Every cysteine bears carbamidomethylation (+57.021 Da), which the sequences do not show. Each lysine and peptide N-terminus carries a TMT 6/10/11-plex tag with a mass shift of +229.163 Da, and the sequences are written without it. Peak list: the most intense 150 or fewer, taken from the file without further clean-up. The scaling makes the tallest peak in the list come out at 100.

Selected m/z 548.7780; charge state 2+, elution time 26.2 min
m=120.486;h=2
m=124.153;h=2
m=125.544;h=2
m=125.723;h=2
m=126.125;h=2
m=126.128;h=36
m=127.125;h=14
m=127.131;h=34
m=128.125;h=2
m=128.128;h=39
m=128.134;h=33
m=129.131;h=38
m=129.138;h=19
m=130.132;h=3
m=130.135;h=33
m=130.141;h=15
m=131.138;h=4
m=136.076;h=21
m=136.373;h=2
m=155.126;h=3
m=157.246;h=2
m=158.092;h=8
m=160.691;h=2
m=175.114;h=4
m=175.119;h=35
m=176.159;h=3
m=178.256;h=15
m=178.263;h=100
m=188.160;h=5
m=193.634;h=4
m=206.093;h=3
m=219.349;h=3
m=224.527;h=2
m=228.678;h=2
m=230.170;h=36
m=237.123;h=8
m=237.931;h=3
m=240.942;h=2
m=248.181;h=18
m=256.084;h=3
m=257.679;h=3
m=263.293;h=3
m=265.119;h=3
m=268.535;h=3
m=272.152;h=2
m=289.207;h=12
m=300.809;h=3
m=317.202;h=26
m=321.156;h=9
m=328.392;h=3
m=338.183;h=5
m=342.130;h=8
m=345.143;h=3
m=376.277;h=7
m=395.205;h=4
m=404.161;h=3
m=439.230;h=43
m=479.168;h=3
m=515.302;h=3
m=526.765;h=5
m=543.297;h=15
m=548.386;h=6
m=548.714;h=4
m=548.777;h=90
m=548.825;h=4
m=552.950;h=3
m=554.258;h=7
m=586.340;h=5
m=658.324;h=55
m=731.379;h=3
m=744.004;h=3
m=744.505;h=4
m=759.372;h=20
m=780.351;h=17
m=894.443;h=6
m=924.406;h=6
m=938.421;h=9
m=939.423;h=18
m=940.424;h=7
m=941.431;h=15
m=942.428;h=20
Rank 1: SPEDTYR
ID confidence: highly likely
Modified residues: only the fixed ones; Theoretical neutral mass: 1095.5399 Da; Mass error: +1.4 ppm; Bonds covered: 5 of 6; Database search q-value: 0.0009; Neutral mass: 1095.541 Da
Assigned peaks: 175.119 is y1, 338.183 is y2, 439.230 is y3, 554.258 is y4, 780.351 is y6, 317.202 is b1, 543.297 is b3, 658.324 is b4, 759.372 is b5, 158.092 is y1-NH3, 321.156 is y2-NH3, 289.207 is a1, 515.302 is a3, 731.379 is a5, 548.777 is prec++, 237.123 is int TY-CO, 265.119 is int TY, 342.130 is int PED, 136.076 is imm Y, 230.170 is tag ion, 126.125 is reporter, 126.128 is reporter, 127.125 is reporter, 127.131 is reporter, 128.125 is reporter, 128.128 is reporter, 128.134 is reporter, 129.131 is reporter, 129.138 is reporter, 130.132 is reporter, 130.135 is reporter, 130.141 is reporter, 131.138 is reporter

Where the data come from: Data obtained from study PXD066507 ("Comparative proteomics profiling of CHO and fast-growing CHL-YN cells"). The sample originates from Cricetulus griseus. The sample: tmt channels: CHO-K1-IgG cells, CHL-YN-IgG cells, lung tissue (triplicates); fraction: 23. The sample was digested using trypsin. The fragmentation method was HCD, and the measurements were made on Orbitrap Fusion Lumos.